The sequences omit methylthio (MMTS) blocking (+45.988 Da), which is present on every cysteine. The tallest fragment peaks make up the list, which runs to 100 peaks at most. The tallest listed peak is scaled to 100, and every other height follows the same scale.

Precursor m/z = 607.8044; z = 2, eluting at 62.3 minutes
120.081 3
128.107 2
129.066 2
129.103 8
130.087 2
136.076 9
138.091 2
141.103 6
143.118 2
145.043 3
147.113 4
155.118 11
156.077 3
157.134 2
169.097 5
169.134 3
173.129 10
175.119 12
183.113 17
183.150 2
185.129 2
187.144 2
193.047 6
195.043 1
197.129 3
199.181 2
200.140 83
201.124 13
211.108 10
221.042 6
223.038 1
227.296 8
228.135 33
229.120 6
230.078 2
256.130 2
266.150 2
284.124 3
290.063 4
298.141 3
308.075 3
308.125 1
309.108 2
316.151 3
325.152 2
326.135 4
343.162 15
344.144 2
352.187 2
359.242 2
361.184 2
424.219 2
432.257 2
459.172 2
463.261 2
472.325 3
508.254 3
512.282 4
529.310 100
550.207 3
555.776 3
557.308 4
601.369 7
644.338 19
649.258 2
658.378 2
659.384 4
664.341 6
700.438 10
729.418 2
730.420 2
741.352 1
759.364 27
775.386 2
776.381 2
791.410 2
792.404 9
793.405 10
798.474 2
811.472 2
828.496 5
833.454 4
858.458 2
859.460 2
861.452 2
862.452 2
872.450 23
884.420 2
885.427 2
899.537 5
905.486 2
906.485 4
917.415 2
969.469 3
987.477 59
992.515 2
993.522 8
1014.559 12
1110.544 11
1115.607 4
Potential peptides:
1. NLDLDDPSAVR 0.99
Precursor error: +0.3 ppm
Cleavages seen: 7 of 10
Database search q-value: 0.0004
Specificity: one end was not made by the enzyme
Ions assigned:
175.119  y(1)
200.140  a(2)
201.124  internal LD-CO
211.108  b(2)-NH3
228.135  b(2)
229.120  internal LD
256.130  internal PSA
325.152  b(3)-H2O
326.135  b(3)-NH3
343.162  b(3)
344.144  internal DLD
432.257  y(4)
459.172  internal DLDD
512.282  y(5)-NH3
529.310  y(5)
644.338  y(6)
741.352  y(7)-H2O
759.364  y(7)
872.450  y(8)
969.469  y(9)-H2O
987.477  y(9)

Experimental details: Sample source (organism): Arabidopsis thaliana. Conditions of this sample: strain: Col-0; material: seedlings, 7-day-old; extract: streptavidin pull-down of biotinylated proteins, on-bead trypsin digest. Proteins were cut into peptides with trypsin. Acquisition: HCD on Orbitrap Exploris 480.